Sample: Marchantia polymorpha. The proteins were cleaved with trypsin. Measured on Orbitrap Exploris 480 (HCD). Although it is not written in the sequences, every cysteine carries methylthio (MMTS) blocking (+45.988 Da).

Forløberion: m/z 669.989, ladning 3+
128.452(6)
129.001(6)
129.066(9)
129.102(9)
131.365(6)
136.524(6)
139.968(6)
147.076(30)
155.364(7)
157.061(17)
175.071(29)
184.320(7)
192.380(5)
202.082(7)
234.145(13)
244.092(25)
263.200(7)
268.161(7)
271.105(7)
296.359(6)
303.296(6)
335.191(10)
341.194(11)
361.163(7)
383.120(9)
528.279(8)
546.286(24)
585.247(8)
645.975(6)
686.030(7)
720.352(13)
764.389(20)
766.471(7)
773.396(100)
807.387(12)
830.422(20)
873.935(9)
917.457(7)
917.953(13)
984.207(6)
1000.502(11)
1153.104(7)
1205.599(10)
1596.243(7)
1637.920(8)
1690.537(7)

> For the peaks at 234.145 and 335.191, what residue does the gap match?
The two peaks differ by 101.046; this matches threonine (T), residue mass 101.048.

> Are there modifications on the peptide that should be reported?
No.

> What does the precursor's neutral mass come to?
Multiplying (m/z − 1.00728) by 3 gives a neutral mass of 2006.945 Da.

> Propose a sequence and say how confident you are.
SSSSNPSRPLSTSSSPNTSK
Match probability: 99%

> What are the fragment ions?
y1-H2O 129.102, a2 147.076, b2-H2O 157.061, b2 175.071, int. SN 202.082, y2 234.145, b3-H2O 244.092, y3 335.191, int. PSR 341.194, y5-H2O 528.279, y5 546.286, y7 720.352, y15-H2O++ 764.389, y15++ 773.396, y8 807.387, y16++ 830.422, y17++ 873.935, y18++ 917.457, y18++ 13C 917.953, y12 1205.599

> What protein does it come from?
RNA-binding S4 domain-containing protein (AXG93_522s1040, A0A176VVI9), residues 135 to 154.

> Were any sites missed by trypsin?
Missed cleavages: none.